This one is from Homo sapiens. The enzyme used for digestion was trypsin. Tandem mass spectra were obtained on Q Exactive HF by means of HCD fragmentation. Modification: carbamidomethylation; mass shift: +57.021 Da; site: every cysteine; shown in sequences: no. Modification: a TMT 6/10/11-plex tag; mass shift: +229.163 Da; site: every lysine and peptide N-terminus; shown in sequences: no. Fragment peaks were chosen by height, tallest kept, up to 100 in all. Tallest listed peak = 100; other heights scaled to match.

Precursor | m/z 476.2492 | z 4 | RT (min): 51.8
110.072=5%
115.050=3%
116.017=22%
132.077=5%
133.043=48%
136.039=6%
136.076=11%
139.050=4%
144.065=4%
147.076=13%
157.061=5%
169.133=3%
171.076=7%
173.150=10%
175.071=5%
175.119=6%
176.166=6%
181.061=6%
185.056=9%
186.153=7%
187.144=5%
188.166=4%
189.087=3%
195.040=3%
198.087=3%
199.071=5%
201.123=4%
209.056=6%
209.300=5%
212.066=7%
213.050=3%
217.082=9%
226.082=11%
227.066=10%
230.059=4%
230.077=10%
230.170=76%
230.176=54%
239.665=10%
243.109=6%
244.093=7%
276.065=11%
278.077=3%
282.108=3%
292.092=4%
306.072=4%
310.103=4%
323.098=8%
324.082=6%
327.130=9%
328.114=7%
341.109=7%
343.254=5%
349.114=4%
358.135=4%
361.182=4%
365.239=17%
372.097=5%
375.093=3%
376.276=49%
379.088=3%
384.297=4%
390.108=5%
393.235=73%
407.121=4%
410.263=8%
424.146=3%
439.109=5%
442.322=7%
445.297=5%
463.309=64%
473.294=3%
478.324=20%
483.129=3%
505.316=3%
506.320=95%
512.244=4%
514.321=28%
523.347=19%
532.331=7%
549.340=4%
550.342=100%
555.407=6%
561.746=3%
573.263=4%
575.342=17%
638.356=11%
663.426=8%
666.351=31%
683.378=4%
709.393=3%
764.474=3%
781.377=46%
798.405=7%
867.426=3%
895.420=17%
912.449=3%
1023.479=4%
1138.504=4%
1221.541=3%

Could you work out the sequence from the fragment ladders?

Neutral mass 1900.968 Da (precursor m/z 476.2492, 4+).

For the y series, read from the C-terminus and start from water plus a proton (19.018):
y1 376.276: +357.258 = K(+229.16)
y2 463.309: +87.033 = S
y3 550.342: +87.033 = S
y4 663.426: +113.084 = L/I
y5 764.474: +101.048 = T
Spacing between the final y ion and MH+: 1137.50 = a gap, not read here

Starting from a proton (1.007), the b series reads from the N-terminus:
b1 393.235: +392.228 = Y with the terminal +229.16
b2 506.320: +113.085 = L/I
b3 666.351: +160.031 = C(+57.02)
b4 781.377: +115.026 = D
b5 895.420: +114.043 = N
b6 1023.479: +128.059 = Q
b7 1138.504: +115.025 = D

Answer: the peptide is YICDNQDTISSK, with calculated mass 1900.961 Da. The mass differences alone cannot distinguish L from I.

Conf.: 99%
Ions assigned: 133.04 -> immonium C(cam) | 136.08 -> immonium Y | 147.08 -> int SS-28 | 157.06 -> int SS-18 | 175.07 -> int SS | 189.09 -> int DT-28 | 199.07 -> int DT-18 | 201.12 -> int IS | 217.08 -> int DT | 230.08 -> int DN | 230.17 -> tag ion | 243.11 -> int NQ | 244.09 -> int QD | 276.07 -> int CD | 358.14 -> int DNQ | 365.24 -> a1 | 376.28 -> y1 | 390.11 -> int CDN | 393.24 -> b1 | 445.30 -> y2-18 | 463.31 -> y2 | 478.32 -> a2 | 506.32 -> b2 | 532.33 -> y3-18 | 550.34 -> y3 | 638.36 -> a3 | 663.43 -> y4 | 666.35 -> b3 | 764.47 -> y5 | 781.38 -> b4 | 867.43 -> a5 | 895.42 -> b5 | 1023.48 -> b6 | 1138.50 -> b7 | 1221.54 -> b8-18